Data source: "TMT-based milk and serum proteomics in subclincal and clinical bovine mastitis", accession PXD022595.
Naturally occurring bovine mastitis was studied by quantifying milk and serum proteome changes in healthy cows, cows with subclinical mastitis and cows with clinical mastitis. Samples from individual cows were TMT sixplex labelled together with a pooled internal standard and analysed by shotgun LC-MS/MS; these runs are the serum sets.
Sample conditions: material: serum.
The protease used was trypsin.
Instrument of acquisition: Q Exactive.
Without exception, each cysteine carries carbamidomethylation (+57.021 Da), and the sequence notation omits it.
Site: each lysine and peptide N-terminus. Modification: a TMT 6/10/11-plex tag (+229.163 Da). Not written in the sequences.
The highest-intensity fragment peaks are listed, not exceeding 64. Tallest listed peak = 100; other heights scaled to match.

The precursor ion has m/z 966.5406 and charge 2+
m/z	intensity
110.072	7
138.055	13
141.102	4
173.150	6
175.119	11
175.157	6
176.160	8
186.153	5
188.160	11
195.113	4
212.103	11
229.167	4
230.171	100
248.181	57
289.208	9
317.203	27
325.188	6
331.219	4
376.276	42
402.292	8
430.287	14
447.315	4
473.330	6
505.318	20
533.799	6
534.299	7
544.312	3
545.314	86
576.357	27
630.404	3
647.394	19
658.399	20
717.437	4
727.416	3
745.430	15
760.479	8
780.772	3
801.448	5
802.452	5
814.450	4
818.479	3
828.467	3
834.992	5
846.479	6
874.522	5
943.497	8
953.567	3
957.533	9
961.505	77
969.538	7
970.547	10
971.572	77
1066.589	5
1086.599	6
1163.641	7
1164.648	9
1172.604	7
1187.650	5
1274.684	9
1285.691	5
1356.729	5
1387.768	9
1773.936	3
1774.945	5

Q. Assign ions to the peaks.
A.
y1+ +K: 376.276
y2+ +E: 505.318
y3+ +A: 576.357
y4+ +A: 647.394
y5+ +L: 760.479
y6+ +N: 874.522
y7+ +P: 971.572
y8+ +D: 1086.599
y9+ +T: 1187.650
y10+ +S: 1274.684
y11+ +L: 1387.768
b1+ +S: 317.203
b2+ +L: 430.287
b3+ +D: 545.314
b4+ +L: 658.399
b5+ +S: 745.430
b6+ +T: 846.479
b7+ +D: 961.505
b9+ +PN: 1172.604
b10+ +L: 1285.691
b11+ +A: 1356.729
y7-H2O+: 953.567
b5-H2O+: 727.416
b6-H2O+: 828.467
b7-H2O+: 943.497
a1+: 289.208
a2+: 402.292
a4+: 630.404
a5+: 717.437
a6+: 818.479
parent-H2O++: 957.533
int. PN: 212.103
int. PNL: 325.188
whole tag: 230.171

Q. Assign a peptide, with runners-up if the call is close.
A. {"SLDLSTDPNLAAEK": "99%"}

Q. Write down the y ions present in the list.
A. y1, y2, y3, y4, y5, y6, y7, y8, y9, y10 and y11.

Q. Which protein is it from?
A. Angiotensinogen (AGT, P01017), residues 228 to 241; it is shared, with other genes numbering 1.

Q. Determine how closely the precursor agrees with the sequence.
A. The computed m/z is 966.5381; the error is therefore +2.6 ppm.